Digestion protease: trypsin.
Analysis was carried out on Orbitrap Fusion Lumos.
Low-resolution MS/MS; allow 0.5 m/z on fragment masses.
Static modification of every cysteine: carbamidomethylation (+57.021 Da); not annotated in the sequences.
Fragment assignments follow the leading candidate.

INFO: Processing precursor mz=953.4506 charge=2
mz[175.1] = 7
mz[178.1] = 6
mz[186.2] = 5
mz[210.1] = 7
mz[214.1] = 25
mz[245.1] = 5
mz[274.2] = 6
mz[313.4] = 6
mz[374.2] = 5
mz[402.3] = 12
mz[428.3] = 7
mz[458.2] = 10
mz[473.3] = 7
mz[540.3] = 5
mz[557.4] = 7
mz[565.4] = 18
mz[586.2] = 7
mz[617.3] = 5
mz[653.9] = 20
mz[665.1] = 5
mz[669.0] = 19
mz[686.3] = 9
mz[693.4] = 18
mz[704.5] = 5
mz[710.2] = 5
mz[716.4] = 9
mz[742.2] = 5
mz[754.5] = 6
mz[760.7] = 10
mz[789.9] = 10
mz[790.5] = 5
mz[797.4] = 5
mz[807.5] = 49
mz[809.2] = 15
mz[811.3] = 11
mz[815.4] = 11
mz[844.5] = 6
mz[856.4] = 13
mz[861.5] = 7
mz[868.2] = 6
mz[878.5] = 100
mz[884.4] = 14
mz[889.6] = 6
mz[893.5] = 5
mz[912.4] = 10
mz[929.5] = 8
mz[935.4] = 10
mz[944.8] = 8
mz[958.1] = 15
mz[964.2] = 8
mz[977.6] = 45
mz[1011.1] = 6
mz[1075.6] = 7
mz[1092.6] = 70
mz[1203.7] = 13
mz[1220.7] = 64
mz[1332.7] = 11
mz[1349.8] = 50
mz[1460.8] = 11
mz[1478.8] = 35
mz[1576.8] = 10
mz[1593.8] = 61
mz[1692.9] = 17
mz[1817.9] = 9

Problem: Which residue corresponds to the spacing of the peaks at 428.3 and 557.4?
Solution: Subtraction gives 129.1, which matches the residue mass of glutamate (E) (129.0).

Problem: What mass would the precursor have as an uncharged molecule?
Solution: 1904.887 Da. Working: subtract the proton mass 1.00728 from the m/z, then multiply by 2.

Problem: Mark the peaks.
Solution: 175.1: y1, 186.2: a2, 214.1: b2, 274.2: y2, 313.4: b3, 402.3: y3, 428.3: b4, 540.3: b5-NH3, 557.4: b5, 565.4: y4, 686.3: b6, 693.4: y5, 790.5: y6-NH3, 797.4: b7-NH3, 807.5: y6, 861.5: y7-NH3, 878.5: y7, 912.4: b8-NH3, 929.5: b8, 944.8: precursor-H2O(2+), 977.6: y8, 1075.6: y9-NH3, 1092.6: y9, 1203.7: y10-NH3, 1220.7: y10, 1332.7: y11-NH3, 1349.8: y11, 1460.8: y12-H2O, 1478.8: y12, 1576.8: y13-NH3, 1593.8: y13, 1692.9: y14

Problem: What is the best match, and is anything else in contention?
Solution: VNVDEEQDVANQYQVR (prob. 0.99)

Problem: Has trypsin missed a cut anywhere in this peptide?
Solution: Count: 0.